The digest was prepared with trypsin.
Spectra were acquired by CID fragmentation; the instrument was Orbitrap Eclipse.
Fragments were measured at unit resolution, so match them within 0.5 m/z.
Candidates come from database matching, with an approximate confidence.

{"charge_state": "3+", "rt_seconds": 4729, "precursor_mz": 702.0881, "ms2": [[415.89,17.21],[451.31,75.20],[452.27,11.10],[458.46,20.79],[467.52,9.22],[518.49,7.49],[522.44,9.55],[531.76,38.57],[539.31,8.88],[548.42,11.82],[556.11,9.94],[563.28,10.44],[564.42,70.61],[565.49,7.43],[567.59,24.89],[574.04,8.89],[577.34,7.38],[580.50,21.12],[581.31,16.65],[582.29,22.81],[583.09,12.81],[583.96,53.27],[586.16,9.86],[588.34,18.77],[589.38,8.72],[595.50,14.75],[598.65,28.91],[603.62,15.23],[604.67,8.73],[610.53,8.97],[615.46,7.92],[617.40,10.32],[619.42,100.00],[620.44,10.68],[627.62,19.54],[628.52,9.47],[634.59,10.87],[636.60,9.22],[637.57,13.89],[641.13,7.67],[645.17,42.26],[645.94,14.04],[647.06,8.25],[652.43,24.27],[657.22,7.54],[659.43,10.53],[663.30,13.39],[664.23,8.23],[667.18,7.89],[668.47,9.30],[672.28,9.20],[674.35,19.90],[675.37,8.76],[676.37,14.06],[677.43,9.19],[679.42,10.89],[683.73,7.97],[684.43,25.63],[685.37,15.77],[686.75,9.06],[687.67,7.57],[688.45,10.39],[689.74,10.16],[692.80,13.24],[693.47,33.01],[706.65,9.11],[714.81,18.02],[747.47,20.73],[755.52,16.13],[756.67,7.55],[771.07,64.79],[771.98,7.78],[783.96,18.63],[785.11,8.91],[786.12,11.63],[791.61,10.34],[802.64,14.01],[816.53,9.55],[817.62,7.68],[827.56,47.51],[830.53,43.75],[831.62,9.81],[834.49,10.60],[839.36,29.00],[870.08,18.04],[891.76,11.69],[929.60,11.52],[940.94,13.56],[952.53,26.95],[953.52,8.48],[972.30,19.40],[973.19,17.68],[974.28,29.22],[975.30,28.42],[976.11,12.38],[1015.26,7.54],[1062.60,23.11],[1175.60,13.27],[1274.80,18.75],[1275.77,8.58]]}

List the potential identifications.
(+304.21)-DTLLSVEIVHELK(+304.21)
P(correct): 99%
Other possibilities: none found

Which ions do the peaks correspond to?
y1 = 451.31 | y1 isotope = 452.27 | b6^2+ = 467.52 | b7^2+ = 531.76 | y2 = 564.42 | y2 isotope = 565.49 | y7-H2O^2+ = 577.34 | b8^2+ = 588.34 | y9^2+ = 679.42 | y3 = 693.47 | b10^2+ = 706.65 | b4 = 747.47 | b11^2+ = 771.07 | b5-H2O = 816.53 | b12^2+ = 827.56 | y4 = 830.53 | y4 isotope = 831.62 | b5 = 834.49 | y5 = 929.60 | b7 = 1062.60 | b8 = 1175.60 | b9 = 1274.80 | b9 isotope = 1275.77

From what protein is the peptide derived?
Cap-specific mRNA (nucleoside-2'-O-)-methyltransferase 1 (CMTR1, Q8N1G2), residues 634 to 646.

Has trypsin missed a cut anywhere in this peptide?
Zero.